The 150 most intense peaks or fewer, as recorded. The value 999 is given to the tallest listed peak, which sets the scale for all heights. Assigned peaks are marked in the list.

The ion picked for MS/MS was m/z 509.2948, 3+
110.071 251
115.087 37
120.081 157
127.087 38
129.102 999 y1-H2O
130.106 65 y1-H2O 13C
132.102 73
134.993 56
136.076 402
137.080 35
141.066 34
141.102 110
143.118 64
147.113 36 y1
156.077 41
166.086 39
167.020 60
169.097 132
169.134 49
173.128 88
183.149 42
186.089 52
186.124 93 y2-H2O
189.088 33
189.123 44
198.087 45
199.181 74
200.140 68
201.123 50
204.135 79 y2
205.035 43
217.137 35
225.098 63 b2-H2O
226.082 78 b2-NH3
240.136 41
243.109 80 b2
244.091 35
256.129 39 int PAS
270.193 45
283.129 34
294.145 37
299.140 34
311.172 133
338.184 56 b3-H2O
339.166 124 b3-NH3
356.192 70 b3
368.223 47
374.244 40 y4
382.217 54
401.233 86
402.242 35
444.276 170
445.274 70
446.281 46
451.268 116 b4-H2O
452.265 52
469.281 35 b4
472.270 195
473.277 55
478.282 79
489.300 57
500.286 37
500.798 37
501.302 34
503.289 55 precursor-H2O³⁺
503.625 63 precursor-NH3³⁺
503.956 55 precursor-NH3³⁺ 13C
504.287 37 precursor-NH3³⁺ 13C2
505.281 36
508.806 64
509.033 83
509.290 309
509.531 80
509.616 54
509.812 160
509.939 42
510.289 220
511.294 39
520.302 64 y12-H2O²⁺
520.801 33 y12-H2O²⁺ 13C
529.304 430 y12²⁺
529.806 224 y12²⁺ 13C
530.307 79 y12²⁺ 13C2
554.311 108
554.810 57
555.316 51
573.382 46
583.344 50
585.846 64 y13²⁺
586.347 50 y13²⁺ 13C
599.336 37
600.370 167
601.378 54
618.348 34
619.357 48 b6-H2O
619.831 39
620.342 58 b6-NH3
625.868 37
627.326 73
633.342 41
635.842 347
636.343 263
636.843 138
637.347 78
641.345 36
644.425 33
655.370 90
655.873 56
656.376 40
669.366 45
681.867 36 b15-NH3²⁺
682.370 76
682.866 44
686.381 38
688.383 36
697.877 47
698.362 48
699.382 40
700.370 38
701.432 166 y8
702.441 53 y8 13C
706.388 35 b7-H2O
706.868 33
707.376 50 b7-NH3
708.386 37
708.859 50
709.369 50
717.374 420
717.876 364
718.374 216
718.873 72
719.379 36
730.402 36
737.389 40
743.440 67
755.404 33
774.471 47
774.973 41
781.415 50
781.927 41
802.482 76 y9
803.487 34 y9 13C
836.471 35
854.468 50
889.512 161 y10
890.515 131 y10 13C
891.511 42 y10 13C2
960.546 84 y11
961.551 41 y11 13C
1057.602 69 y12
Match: QNIIPASTGAAKAVGK
Est. probability: 0.99
Next best: none found
Mods: none; Molecular formula: C66H116N20O21; Error: +0.1 ppm; Matched intensity: 33%; Bonds covered: 10 of 15; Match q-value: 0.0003; Protein: Glyceraldehyde-3-phosphate dehydrogenase (GAPDH, P04406); Protein's organism: Homo sapiens; Precursor neutral mass: 1524.863 Da

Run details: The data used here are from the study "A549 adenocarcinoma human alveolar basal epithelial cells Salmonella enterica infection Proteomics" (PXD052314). The study covers Escherichia coli and Homo sapiens. Measurement was carried out with no protease digestion. Instrument: Orbitrap Exploris 480 (fragmentation by HCD).